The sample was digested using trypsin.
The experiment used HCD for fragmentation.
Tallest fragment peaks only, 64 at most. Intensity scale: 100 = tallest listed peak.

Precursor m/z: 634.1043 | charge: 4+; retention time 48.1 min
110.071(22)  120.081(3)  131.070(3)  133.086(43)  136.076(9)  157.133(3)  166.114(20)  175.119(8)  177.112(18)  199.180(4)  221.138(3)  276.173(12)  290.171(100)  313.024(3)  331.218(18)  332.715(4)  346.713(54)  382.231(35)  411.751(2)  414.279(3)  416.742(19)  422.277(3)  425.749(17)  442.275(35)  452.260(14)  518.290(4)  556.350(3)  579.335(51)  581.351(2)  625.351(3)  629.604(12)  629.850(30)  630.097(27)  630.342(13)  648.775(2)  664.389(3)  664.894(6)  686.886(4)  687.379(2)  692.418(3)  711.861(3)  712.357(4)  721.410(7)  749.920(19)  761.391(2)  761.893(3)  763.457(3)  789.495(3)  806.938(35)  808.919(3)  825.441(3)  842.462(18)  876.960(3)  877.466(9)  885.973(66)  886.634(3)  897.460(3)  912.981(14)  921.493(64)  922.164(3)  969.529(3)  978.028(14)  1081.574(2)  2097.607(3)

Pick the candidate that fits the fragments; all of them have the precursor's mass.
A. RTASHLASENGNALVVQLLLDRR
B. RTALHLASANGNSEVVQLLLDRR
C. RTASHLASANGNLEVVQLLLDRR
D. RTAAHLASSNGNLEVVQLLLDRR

The answer is B.

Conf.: 0.99
Interpreted peaks: 175.119: y1; 331.218: y2; 166.114: y2++; 556.350: y9++; 664.389: y11++; 721.410: y12++; 749.920: y13++; 806.938: y14++; 842.462: y15++; 885.973: y16++; 921.493: y17++; 978.028: y18++; 442.275: b4; 579.335: b5; 290.171: b5++; 692.418: b6; 346.713: b6++; 763.457: b7; 382.231: b7++; 425.749: b8++; 518.290: b10++; 711.861: b14++; 761.391: b15++; 876.960: y16-H2O++; 877.466: y16-NH3++; 912.981: y17-NH3++; 969.529: y18-NH3++; 416.742: b8-H2O++; 452.260: b9-H2O++; 414.279: a4; 629.604: p-H2O++++; 629.850: p-NH3++++; 110.071: imm H; 630.097: p-NH3++++ iso1; 712.357: b14++ iso1; 761.893: b15++ iso1